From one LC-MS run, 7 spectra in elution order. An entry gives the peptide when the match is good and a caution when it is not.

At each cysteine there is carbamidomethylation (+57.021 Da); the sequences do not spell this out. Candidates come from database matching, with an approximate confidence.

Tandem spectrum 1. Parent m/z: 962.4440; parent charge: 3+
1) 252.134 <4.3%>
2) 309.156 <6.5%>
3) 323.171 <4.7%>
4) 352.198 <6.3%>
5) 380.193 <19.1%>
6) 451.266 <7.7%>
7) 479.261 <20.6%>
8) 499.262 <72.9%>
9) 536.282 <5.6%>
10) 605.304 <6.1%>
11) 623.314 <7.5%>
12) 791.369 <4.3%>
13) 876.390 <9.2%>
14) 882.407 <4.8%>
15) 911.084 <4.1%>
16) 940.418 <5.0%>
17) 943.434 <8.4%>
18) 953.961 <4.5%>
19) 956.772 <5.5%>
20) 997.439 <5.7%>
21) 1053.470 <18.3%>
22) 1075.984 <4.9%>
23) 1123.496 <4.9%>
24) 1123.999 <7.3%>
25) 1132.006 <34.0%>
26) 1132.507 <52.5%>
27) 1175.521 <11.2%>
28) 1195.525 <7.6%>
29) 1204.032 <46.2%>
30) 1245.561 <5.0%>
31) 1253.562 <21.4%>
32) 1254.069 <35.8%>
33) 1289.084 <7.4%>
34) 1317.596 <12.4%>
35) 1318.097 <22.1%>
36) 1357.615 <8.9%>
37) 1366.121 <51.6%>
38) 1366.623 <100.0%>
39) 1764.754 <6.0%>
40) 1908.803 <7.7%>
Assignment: GPPGAVGSP[+15.9949]GVNGAP[+15.9949]GEAGRDGNPGNDGPP[+15.9949]GR (prob. 35%); anything else (prob. 65%)
Assignments: 252.134 is b3+, 309.156 is b4+, 323.171 is int(PPGA), 352.198 is a5+, 380.193 is b5+, 451.266 is a6+, 479.261 is b6+, 499.262 is y5+, 536.282 is b7+, 605.304 is b8-H2O+, 623.314 is b8+, 876.390 is y18++, 882.407 is y9+, 911.084 is y30+++, 940.418 is y20++, 943.434 is y31+++, 956.772 is precursor-NH3+++, 997.439 is y21++, 1053.470 is y11+, 1123.496 is y24-NH3++, 1123.999 is y24-NH3++ iso1, 1132.006 is y24++, 1132.507 is y24++ iso1, 1175.521 is y25++, 1195.525 is y26-NH3++, 1204.032 is y26++, 1253.562 is y27++, 1254.069 is y27++ iso1, 1289.084 is y28++, 1317.596 is y29++, 1318.097 is y29++ iso1, 1357.615 is y30-NH3++, 1366.121 is y30++, 1366.623 is y30++ iso1

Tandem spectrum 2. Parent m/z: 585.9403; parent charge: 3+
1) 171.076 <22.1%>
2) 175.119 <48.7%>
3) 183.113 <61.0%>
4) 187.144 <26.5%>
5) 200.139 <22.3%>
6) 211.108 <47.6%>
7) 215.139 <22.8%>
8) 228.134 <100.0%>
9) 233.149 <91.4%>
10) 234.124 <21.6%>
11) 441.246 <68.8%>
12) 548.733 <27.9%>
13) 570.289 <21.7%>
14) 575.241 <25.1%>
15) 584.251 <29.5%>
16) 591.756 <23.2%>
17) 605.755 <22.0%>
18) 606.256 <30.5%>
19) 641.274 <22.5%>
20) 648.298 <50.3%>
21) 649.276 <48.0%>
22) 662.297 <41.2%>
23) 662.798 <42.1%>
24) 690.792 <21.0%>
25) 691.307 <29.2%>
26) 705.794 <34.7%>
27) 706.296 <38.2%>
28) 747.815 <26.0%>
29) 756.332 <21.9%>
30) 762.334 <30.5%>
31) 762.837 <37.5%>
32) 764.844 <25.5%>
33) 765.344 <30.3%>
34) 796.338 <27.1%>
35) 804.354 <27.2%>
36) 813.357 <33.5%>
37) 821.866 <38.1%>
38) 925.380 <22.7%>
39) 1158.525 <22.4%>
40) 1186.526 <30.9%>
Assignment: LNFSHGTHEYHAETI (prob. 90%)
Assignments: 200.139 is a2+, 211.108 is b2-NH3+, 215.139 is y2-H2O+, 228.134 is b2+, 233.149 is y2+, 570.289 is y5+, 662.297 is b11++, 662.798 is b11++ iso1, 691.307 is y12++, 762.334 is b13++, 762.837 is b13++ iso1, 764.844 is y13++, 765.344 is y13++ iso1, 804.354 is b14-NH3++, 813.357 is y14-NH3++, 821.866 is y14++, 1158.525 is a10+, 1186.526 is b10+

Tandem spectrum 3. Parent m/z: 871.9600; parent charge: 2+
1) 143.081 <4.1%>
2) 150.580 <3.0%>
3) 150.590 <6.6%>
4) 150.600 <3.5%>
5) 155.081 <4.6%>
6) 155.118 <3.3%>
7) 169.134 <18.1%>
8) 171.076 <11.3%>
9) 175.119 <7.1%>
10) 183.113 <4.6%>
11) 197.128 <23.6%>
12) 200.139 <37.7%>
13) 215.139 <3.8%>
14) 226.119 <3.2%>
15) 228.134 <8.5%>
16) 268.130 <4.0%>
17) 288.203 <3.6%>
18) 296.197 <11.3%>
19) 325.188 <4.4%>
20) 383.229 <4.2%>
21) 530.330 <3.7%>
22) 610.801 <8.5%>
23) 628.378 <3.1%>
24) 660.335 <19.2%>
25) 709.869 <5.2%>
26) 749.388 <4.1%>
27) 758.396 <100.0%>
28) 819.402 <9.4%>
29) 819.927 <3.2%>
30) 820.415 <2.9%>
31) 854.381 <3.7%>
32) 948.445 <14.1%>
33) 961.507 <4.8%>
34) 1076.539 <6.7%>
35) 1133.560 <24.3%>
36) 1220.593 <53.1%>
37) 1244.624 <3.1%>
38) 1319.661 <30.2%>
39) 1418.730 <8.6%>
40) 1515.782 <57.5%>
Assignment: NIPVVSGKECEEIIR (prob. 99%)
Assignments: 169.134 is int(PV-CO), 175.119 is y1+, 197.128 is int(PV), 200.139 is a2+, 228.134 is b2+, 288.203 is y2+, 296.197 is int(PVV), 325.188 is b3+, 383.229 is int(PVVS), 530.330 is y4+, 610.801 is y10++, 660.335 is y11++, 709.869 is y12++, 749.388 is y13-H2O++, 758.396 is y13++, 819.402 is y6+, 948.445 is y7+, 1076.539 is y8+, 1133.560 is y9+, 1220.593 is y10+, 1319.661 is y11+, 1418.730 is y12+, 1515.782 is y13+

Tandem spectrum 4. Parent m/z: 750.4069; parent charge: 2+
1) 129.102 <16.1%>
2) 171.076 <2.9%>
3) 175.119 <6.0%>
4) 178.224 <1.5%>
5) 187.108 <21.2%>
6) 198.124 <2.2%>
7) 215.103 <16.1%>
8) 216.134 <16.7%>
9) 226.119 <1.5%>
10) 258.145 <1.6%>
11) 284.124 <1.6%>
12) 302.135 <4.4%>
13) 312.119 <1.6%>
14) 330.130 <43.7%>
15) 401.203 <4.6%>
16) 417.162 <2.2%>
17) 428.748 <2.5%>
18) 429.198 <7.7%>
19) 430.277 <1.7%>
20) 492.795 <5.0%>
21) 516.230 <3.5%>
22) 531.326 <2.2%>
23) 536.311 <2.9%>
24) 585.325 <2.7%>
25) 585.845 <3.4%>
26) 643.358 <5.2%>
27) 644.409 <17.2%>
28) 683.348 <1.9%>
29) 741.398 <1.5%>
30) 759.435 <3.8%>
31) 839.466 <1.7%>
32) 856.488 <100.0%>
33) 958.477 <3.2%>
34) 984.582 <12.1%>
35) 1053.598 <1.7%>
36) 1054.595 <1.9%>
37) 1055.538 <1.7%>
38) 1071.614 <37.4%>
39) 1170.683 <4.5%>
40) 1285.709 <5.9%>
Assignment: DVDVSKPDLTAALR (prob. 99%)
Assignments: 175.119 is y1+, 187.108 is a2+, 198.124 is int(SK-H2O), 215.103 is b2+, 216.134 is int(SK), 302.135 is a3+, 312.119 is b3-H2O+, 330.130 is b3+, 401.203 is a4+, 428.748 is y8++, 429.198 is b4+, 430.277 is y4+, 492.795 is y9++, 516.230 is b5+, 531.326 is y5+, 536.311 is y10++, 585.845 is y11++, 643.358 is y12++, 644.409 is y6+, 741.398 is precursor-H2O++, 759.435 is y7+, 839.466 is y8-NH3+, 856.488 is y8+, 984.582 is y9+, 1053.598 is y10-H2O+, 1054.595 is y10-NH3+, 1071.614 is y10+, 1170.683 is y11+, 1285.709 is y12+

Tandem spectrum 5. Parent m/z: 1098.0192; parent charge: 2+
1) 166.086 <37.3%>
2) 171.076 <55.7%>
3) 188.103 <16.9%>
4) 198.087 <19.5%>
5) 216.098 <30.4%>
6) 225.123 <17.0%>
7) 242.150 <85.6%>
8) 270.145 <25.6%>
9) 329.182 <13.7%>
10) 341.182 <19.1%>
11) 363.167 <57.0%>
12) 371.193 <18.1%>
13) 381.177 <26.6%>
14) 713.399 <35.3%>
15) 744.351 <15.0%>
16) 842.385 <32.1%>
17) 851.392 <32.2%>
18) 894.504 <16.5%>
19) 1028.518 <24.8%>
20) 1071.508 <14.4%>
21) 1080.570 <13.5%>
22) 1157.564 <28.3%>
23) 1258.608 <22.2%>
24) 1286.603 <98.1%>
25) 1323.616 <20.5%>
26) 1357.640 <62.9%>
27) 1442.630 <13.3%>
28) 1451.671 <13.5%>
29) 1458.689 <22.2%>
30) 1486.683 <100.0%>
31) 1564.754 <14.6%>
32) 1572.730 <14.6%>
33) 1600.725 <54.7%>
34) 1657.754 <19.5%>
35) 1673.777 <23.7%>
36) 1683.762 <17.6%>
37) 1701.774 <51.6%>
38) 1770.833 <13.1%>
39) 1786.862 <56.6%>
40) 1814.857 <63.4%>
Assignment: LQEEMLQREEAENTLQSF (prob. 99%)
Assignments: 166.086 is y1+, 188.103 is int(NT-CO), 198.087 is int(NT-H2O), 216.098 is int(NT), 225.123 is b2-NH3+, 242.150 is b2+, 329.182 is int(NTL), 363.167 is y3-H2O+, 371.193 is b3+, 381.177 is y3+, 842.385 is b14-H2O++, 851.392 is b14++, 1028.518 is b8+, 1157.564 is b9+, 1258.608 is a10+, 1286.603 is b10+, 1323.616 is y11+, 1357.640 is b11+, 1451.671 is y12+, 1458.689 is a12+, 1486.683 is b12+, 1564.754 is y13+, 1572.730 is a13+, 1600.725 is b13+, 1673.777 is a14+, 1683.762 is b14-H2O+, 1701.774 is b14+, 1786.862 is a15+, 1814.857 is b15+

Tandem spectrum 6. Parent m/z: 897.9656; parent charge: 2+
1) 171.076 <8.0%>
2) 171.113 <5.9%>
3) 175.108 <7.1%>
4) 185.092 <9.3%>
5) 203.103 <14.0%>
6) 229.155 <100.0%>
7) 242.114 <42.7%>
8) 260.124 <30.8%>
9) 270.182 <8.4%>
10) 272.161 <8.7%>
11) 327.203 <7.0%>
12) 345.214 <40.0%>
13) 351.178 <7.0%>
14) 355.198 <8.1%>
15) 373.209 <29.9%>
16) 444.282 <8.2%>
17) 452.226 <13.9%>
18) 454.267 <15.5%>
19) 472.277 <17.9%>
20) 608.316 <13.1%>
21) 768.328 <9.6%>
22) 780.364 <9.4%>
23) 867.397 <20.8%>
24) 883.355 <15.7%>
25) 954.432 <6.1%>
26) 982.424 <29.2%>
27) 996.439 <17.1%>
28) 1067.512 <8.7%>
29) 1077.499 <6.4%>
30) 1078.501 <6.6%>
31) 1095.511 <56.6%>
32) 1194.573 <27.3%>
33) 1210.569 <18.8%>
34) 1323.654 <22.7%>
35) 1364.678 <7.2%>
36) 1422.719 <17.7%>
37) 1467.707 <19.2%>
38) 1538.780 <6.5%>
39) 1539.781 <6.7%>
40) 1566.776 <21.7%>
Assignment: TTGIVLDSGDGVTHNVPI (prob. 90%)
Assignments: 171.113 is int(GI), 175.108 is a2+, 185.092 is b2-H2O+, 203.103 is b2+, 229.155 is y2+, 242.114 is b3-H2O+, 260.124 is b3+, 270.182 is int(GIV), 272.161 is int(TGI), 345.214 is a4+, 351.178 is int(HNV), 355.198 is b4-H2O+, 373.209 is b4+, 444.282 is a5+, 452.226 is int(VTHN), 454.267 is b5-H2O+, 472.277 is b5+, 1210.569 is y12+, 1323.654 is y13+, 1422.719 is y14+, 1467.707 is b15+, 1538.780 is a16+, 1539.781 is a16+ iso1, 1566.776 is b16+

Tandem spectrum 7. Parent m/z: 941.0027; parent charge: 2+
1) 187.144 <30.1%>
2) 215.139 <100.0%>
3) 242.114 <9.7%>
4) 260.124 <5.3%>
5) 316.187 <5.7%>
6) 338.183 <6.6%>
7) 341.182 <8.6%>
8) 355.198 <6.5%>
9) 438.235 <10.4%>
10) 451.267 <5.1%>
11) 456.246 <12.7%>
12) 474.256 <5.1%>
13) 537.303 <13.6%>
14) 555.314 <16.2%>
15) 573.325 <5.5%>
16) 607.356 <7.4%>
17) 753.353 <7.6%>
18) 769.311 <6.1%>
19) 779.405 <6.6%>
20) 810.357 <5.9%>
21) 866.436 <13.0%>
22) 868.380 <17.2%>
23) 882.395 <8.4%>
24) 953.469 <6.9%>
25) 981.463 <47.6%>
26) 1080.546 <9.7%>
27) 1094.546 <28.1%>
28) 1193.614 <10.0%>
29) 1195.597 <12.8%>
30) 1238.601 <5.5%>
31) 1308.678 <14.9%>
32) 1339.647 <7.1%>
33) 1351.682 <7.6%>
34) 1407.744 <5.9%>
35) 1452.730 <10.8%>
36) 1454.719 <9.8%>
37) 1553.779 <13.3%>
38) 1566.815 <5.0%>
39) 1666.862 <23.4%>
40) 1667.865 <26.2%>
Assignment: TLTGTVIDSGDGVTHVIPV (prob. 90%)
Assignments: 187.144 is a2+, 215.139 is b2+, 242.114 is int(TGT-H2O), 260.124 is int(TGT), 316.187 is b3+, 338.183 is int(VTH), 355.198 is b4-H2O+, 451.267 is int(THVI), 456.246 is b5-H2O+, 474.256 is b5+, 555.314 is b6-H2O+, 573.325 is b6+, 1195.597 is y12+, 1308.678 is y13+, 1407.744 is y14+, 1454.719 is b15+, 1553.779 is b16+, 1666.862 is b17+, 1667.865 is b17+ iso1

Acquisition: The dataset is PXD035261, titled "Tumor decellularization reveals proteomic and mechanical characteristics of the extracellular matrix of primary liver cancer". The sample under study is from Homo sapiens. The study characterizes the extracellular matrix of primary liver cancers (hepatocellular carcinoma and cholangiocarcinoma) by decellularizing tumor and adjacent liver tissue and profiling the matrix proteome, alongside mechanical testing. Tumor and adjacent non-tumor matrix scaffolds from patients were analyzed by label-free proteomics, some with repeat injections. Digestion: trypsin. Acquired on Orbitrap Fusion Lumos with HCD.